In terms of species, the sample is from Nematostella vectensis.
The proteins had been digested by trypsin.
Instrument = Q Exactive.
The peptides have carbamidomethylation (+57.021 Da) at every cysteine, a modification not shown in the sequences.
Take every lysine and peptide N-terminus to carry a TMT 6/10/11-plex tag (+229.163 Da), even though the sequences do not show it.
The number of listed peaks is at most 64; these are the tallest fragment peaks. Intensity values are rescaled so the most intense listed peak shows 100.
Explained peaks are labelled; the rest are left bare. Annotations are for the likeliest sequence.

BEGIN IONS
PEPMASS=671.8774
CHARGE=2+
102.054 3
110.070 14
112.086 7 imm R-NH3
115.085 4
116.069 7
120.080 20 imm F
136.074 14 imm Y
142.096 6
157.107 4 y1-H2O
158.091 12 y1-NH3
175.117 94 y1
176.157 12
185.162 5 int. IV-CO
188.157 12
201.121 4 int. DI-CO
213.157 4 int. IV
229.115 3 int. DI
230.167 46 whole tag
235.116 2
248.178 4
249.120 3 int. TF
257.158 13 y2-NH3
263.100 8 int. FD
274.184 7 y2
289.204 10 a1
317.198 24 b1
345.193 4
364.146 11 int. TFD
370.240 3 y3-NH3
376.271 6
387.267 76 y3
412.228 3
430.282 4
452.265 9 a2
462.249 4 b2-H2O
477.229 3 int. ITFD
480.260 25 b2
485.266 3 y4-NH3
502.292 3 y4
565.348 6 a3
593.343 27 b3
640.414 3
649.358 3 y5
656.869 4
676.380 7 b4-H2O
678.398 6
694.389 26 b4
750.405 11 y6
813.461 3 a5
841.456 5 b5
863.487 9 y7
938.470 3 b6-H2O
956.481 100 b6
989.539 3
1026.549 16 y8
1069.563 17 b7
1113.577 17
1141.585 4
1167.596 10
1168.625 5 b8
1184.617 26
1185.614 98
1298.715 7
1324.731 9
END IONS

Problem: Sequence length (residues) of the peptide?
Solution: Its length is 9 residues.

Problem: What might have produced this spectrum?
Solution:
1. SYITFDIVR (near certain, 99%)

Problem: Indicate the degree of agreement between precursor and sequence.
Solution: Calculation gives m/z 671.8820, hence an error of -6.9 ppm.

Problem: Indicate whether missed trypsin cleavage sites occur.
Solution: There are none.

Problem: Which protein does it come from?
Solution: Cysteine--tRNA ligase, cytoplasmic (NEMVEDRAFT_v1g159064, A7RID2), residues 59 to 67 (other genes whose proteins hold it: 1).